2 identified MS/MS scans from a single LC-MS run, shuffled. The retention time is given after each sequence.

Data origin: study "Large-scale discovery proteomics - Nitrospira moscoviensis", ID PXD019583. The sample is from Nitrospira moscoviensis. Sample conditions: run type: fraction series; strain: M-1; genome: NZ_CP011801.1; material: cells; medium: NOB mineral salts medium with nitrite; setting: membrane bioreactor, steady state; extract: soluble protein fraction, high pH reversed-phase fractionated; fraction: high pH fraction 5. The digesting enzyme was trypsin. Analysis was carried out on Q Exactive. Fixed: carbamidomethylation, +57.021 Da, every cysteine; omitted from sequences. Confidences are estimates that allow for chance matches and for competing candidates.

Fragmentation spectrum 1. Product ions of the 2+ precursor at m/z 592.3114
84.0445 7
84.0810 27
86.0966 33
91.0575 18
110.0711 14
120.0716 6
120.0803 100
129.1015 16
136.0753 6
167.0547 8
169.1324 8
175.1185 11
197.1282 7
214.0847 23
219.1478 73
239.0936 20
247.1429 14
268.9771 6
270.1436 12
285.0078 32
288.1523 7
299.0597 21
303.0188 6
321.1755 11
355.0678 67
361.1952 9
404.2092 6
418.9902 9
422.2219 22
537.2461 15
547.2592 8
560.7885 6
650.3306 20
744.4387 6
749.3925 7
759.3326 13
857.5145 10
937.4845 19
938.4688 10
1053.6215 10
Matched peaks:
mz,ion
321.1755,y3 +SSK
422.2219,y4 +T
537.2461,y5 +N[+0.9840]
650.3306,y6 +I
749.3925,y7 +V
937.4845,y9 +ST
247.1429,b2 +VF
129.1015,y1-H2O
404.2092,y4-H2O
219.1478,a2
270.1436,int STV-H2O
288.1523,int STV
84.0810,imm. K-NH3
86.0966,imm. L/I
120.0803,imm. F
Best match: VFSTVIN[+0.9840]TSSK
Reliability: confident
Eluted at 40.8 min

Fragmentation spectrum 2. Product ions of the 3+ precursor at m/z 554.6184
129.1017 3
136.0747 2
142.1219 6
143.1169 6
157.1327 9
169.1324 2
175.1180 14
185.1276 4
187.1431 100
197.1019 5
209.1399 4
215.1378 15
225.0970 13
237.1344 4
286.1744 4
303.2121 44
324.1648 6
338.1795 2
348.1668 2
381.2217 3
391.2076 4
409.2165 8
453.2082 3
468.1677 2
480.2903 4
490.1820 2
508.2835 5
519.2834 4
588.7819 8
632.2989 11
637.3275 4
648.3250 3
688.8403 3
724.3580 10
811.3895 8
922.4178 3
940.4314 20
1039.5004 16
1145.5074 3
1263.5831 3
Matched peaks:
mz,ion
175.1180,y1 +R
303.2121,y2 +K
519.2834,y4 +TD
648.3250,y5 +E
811.3895,y6 +Y
940.4314,y7 +E
1039.5004,y8 +V
588.7819,y9^2 +H
1263.5831,y10 +S
632.2989,y10^2
688.8403,y11^2 +I
724.3580,y12^2 +A
215.1378,b2 +TI
286.1744,b3 +A
922.4178,y7-H2O
187.1431,a2
157.1327,int IA-CO
185.1276,int IA
197.1019,int SH-CO
209.1399,int HV-CO
225.0970,int SH
237.1344,int HV
324.1648,int SHV
338.1795,int ISH
409.2165,int AISH
453.2082,int SHVE
136.0747,imm. Y
Best match: TIAISHVEYETDKR
Reliability: confident
Eluted at 48.9 min